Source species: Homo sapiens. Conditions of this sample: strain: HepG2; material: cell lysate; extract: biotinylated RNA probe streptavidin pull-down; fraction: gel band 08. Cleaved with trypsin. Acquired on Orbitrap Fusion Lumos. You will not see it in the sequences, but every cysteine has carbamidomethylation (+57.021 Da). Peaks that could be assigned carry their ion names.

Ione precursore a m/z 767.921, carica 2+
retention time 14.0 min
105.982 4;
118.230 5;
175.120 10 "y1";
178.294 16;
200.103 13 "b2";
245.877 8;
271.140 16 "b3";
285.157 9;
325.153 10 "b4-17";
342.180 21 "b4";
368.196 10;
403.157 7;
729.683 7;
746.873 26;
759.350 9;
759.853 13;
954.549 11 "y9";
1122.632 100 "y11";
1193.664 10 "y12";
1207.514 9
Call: AQAAAPASVPAQ(+0.98)APKR
How sure: 80%
Other candidates: anything else - 20%